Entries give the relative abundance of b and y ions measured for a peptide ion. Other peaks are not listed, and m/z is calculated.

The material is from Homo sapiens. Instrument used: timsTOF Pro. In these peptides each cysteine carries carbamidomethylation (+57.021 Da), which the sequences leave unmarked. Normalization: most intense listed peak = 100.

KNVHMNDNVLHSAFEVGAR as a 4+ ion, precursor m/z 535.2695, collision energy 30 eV
266.148 : 66 (y5++)
303.178 : 66 (y3)
402.246 : 60 (y4)
479.272 : 59 (b4)
531.289 : 79 (y5)
583.293 : 54 (b10++)
610.313 : 79 (b5)
678.357 : 29 (y6)
695.338 : 84 (b12++)
724.356 : 31 (b6)
749.394 : 30 (y7)
836.426 : 100 (y8)
973.485 : 84 (y9)
1086.569 : 83 (y10)

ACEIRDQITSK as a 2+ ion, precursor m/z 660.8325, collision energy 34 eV
234.145 : 100 (y2)
335.193 : 66 (y3)
361.118 : 86 (b3)
448.277 : 100 (y4)
474.202 : 82 (b4)
576.335 : 64 (y5)
630.303 : 41 (b5)
691.362 : 45 (y6)
745.330 : 70 (b6)
847.463 : 18 (y7)
873.388 : 41 (b7)
960.547 : 55 (y8)
986.472 : 88 (b8)
1087.520 : 59 (b9)
1089.590 : 50 (y9)

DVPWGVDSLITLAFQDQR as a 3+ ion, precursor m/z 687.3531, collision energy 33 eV
303.178 : 86 (y2)
418.204 : 97 (y3)
489.754 : 66 (y8++)
498.235 : 24 (b4)
546.263 : 87 (y4)
555.256 : 50 (b5)
654.325 : 24 (b6)
693.331 : 100 (y5)
764.369 : 74 (y6)
856.384 : 76 (b8)
877.453 : 9 (y7)
923.478 : 40 (y16++)
978.500 : 11 (y8)
1082.552 : 24 (b10)
1204.668 : 10 (y10)

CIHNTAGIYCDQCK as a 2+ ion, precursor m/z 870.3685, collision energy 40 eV
274.122 : 82 (b2)
307.143 : 90 (y2)
411.181 : 58 (b3)
435.202 : 82 (y3)
525.224 : 19 (b4)
550.229 : 68 (y4)
626.271 : 60 (b5)
697.309 : 51 (b6)
710.260 : 62 (y5)
754.330 : 100 (b7)
867.414 : 56 (b8)
873.323 : 14 (y6)
1030.478 : 79 (b9)
1043.428 : 58 (y8)
1114.466 : 33 (y9)
1215.513 : 14 (y10)
1305.535 : 31 (b11)
1329.556 : 31 (y11)

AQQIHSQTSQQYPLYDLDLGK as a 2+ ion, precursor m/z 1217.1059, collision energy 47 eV
317.218 : 100 (y3)
432.245 : 53 (y4)
441.246 : 66 (b4)
545.329 : 62 (y5)
578.305 : 42 (b5)
660.356 : 36 (y6)
665.337 : 31 (b6)
793.395 : 28 (b7)
823.420 : 76 (y7)
894.443 : 12 (b8)
1033.556 : 30 (y9)
1400.655 : 13 (b12)
1640.817 : 28 (y14)

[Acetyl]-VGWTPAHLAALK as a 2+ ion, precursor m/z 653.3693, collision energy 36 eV
260.197 : 100 (y2)
331.234 : 64 (y3)
402.271 : 82 (y4)
654.325 : 100 (b6)
904.468 : 42 (b8)
975.505 : 59 (b9)
1046.542 : 67 (b10)
1159.626 : 59 (b11)

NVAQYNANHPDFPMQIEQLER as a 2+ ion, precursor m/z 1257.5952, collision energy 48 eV
304.162 : 79 (y2)
674.347 : 18 (y5)
761.358 : 86 (b7)
1012.460 : 100 (b9)
1143.583 : 21 (y9)
1371.608 : 38 (b12)
1502.731 : 68 (y12)
1639.790 : 75 (y13)

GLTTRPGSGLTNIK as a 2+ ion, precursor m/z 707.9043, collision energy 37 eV
260.197 : 100 (y2)
374.240 : 75 (y3)
475.287 : 13 (y4)
529.309 : 34 (b5)
588.372 : 46 (y5)
732.425 : 42 (y7)
770.416 : 32 (b8)
827.437 : 76 (b9)
886.499 : 62 (y9)
940.521 : 13 (b10)
1041.569 : 70 (b11)
1042.600 : 28 (y10)
1155.612 : 64 (b12)
1268.696 : 32 (b13)